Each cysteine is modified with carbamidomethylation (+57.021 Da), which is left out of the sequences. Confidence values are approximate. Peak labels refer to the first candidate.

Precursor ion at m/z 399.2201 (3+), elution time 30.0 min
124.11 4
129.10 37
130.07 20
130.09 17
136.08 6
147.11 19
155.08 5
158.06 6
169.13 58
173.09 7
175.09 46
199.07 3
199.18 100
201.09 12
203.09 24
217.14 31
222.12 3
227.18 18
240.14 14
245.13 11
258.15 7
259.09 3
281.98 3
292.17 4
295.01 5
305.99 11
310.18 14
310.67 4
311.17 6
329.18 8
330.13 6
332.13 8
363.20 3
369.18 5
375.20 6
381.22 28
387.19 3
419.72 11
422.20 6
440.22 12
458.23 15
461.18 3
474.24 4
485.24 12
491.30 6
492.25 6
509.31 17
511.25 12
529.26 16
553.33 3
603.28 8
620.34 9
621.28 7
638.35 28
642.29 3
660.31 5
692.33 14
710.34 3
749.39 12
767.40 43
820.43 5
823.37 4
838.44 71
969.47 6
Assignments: 136.08 = immonium Y | 173.09 = AE-CO internal | 175.09 = MA-CO internal | 199.18 = a2+ | 201.09 = AE internal | 203.09 = MA internal | 217.14 = LM-CO internal | 227.18 = b2+ | 240.14 = EK-H2O internal | 245.13 = LM internal | 258.15 = EK internal | 259.09 = EE internal | 310.67 = y5-H2O++ | 330.13 = AEE internal | 332.13 = MAE internal | 363.20 = y3-H2O+ | 369.18 = EEK-H2O internal | 375.20 = y6-H2O++ | 381.22 = y3+ | 387.19 = EEK internal | 419.72 = y7++ | 458.23 = AEEK internal | 485.24 = y8++ | 491.30 = y4-H2O+ | 509.31 = y4+ | 620.34 = y5-H2O+ | 638.35 = y5+ | 749.39 = y6-H2O+ | 767.40 = y6+ | 820.43 = y7-H2O+ | 838.44 = y7+ | 969.47 = y8+
Suggested sequence: LLMAEEKKAY
Match confidence: very high, 98%
Modifications: none; Elemental formula: C54H90N12O16S; Precursor error: +5.5 ppm; Cleavages seen: 6 of 9; Protein match: Coiled-coil domain-containing protein 50 (CCDC50, Q8IVM0); Observed mass: 1194.638 Da; Order not shown by the fragments: K8-Y10

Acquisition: The sample was obtained from Homo sapiens. The experiment used HCD for fragmentation.